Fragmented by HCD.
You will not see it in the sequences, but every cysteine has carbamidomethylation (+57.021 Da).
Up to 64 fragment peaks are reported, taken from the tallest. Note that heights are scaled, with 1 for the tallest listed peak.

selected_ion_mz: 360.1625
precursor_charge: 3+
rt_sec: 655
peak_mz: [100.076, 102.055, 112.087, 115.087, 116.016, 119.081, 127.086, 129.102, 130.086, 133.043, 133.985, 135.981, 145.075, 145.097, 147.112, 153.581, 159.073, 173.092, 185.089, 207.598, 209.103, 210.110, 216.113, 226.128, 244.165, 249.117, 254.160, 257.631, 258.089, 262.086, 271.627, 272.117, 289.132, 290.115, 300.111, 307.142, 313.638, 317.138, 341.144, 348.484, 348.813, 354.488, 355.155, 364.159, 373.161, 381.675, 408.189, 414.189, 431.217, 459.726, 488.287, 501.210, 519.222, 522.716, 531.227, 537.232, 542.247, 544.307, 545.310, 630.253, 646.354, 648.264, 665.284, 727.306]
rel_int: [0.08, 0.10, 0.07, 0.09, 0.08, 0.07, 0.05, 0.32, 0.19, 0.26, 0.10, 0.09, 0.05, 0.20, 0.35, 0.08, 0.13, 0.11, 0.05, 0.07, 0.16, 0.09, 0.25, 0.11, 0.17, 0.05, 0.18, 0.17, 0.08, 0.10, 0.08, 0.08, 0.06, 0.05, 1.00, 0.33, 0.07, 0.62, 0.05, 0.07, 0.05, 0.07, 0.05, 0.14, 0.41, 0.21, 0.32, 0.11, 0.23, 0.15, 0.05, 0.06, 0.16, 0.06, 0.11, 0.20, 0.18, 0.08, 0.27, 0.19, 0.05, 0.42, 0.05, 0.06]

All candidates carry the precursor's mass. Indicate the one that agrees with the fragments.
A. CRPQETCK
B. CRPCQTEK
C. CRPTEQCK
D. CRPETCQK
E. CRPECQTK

A, CRPQETCK. The b and y ion matches total 13 for A, 8 for B, 9 for C, 9 for D and 9 for E.

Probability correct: 0.99
Matched peaks: b2-NH3 300.111, b2 317.138, y5-NH3 648.264, y6-NH3++ 373.161, y1 147.112, y2 307.142, y3 408.189, y1-H2O 129.102, a1 133.043, y6++ 381.675, y4 537.232, y1-NH3 130.086, internal RP 254.160, b4 542.247, y4-H2O 519.222, y7++ 459.726, b2++ 159.073, b3 414.189, imm. E 102.055, internal TC 262.086, b4++ 271.627, precursor-NH3+++ 354.488, imm. R-NH3 112.087, b3++ 207.598, y2-H2O 289.132, y2-NH3 290.115, y5 665.284